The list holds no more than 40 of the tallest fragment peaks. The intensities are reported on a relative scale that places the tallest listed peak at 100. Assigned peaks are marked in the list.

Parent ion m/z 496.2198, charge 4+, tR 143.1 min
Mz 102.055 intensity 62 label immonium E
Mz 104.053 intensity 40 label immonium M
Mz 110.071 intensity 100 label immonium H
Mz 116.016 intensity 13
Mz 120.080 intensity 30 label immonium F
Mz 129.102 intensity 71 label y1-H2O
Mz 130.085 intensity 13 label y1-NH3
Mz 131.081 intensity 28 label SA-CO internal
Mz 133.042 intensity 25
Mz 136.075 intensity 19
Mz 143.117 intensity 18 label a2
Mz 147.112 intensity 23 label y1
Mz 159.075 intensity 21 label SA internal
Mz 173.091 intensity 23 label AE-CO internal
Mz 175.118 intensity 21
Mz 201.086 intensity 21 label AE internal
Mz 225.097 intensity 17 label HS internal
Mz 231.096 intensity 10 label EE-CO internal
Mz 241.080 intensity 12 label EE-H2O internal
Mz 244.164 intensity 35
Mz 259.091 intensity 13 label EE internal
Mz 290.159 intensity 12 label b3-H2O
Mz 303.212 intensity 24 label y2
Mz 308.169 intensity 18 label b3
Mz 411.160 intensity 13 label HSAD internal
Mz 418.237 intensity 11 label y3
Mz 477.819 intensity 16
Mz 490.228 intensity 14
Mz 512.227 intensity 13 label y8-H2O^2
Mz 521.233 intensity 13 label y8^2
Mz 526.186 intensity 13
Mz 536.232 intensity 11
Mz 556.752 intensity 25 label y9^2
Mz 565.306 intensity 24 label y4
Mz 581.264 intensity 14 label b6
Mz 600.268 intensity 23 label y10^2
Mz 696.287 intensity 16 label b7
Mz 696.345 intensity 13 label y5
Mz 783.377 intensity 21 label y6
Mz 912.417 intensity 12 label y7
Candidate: AVHSADDSSAEESMFDRK - 0.99
PTMs: none
Neutral mass: 1980.850 Da
Residues the ladder does not order: A1-H3, S4-D6

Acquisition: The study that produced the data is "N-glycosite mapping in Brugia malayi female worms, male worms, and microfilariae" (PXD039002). The analysed material came from Brugia malayi. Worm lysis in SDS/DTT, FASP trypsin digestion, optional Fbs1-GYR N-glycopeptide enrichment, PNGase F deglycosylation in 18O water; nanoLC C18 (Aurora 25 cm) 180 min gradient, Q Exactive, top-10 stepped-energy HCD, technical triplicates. Experimental condition: material: whole worms; time: adult male; treatment: PNGase F deglycosylation in 18O water; extract: total tryptic peptides (no enrichment). Proteolysis: trypsin. The measurements were made on Q Exactive.